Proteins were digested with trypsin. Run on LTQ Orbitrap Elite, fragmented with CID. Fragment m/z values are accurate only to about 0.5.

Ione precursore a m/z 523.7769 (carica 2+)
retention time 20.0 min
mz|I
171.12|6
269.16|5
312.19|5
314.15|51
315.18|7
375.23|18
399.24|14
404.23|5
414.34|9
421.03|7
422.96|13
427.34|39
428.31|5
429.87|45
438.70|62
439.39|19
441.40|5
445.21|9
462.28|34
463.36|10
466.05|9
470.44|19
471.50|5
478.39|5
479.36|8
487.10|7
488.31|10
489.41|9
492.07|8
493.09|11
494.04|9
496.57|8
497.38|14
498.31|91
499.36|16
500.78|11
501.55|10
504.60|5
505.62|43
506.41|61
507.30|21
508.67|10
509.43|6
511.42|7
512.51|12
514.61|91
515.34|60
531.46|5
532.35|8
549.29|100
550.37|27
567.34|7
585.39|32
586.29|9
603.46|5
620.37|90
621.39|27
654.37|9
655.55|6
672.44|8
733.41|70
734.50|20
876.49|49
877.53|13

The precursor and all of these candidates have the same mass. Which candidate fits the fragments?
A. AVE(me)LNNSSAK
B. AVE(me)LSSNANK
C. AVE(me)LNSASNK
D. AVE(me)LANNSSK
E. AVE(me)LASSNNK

Answer: E (AVE(me)LASSNNK).

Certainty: good
Labelled peaks:
y3: 375.23
y4: 462.28
y5: 549.29
y6: 620.37
y7: 733.41
y8: 876.49
y8^2: 438.70
y9^2: 488.31
b2: 171.12
b3: 314.15
b4: 427.34
b5: 498.31
b6: 585.39
b7: 672.44
y4-NH3: 445.21
b6-H2O: 567.34
b7-H2O: 654.37
a4: 399.24
p-H2O^2: 514.61
b4 M+1: 428.31
y4 M+1: 463.36
b5 M+1: 499.36
y5 M+1: 550.37
b6 M+1: 586.29
y6 M+1: 621.39
y7 M+1: 734.50
y8 M+1: 877.53